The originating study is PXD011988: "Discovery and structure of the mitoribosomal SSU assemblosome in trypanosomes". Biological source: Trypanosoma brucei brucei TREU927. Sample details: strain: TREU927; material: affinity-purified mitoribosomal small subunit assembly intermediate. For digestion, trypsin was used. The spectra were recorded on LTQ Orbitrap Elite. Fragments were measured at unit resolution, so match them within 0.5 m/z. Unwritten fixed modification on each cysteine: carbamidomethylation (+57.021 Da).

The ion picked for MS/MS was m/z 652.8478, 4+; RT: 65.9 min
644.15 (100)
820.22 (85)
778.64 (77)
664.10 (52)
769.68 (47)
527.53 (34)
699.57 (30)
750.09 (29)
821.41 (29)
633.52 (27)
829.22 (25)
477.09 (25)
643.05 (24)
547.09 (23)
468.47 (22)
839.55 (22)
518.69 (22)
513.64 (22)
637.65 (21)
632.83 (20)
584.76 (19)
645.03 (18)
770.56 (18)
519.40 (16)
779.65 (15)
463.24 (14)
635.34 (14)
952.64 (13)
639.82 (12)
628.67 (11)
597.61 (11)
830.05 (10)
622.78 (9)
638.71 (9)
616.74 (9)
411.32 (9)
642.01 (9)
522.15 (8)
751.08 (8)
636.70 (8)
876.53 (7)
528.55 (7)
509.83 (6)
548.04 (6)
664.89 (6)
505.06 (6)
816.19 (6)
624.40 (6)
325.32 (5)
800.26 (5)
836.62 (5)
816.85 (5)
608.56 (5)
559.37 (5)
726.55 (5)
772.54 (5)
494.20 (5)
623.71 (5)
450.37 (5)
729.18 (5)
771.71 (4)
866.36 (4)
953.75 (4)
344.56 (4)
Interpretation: KPVWLTNLTGTAFRPFDVDFQR [near certain, 99%]
Intensity explained: 36%
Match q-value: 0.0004
Protein match: [acyl-carrier-protein] S-malonyltransferase (Tb09.211.3020, Q38DK4)
Stretches of unproven order: K1-V3, W4-L5, T6-N7, F13-D19, F20-R22
Annotated peaks:
325.32: b3
450.37: y3
477.09: b8 2+
527.53: b9 2+
597.61: b11-H2O 2+
624.40: b5
642.01: b12 2+
664.10: y10 2+ or y5
699.57: y11 2+
750.09: y12 2+
769.68: b20 3+ or y13-H2O 2+
778.64: y13 2+
829.22: y14 2+
839.55: b7
952.64: b8
953.75: b8 13C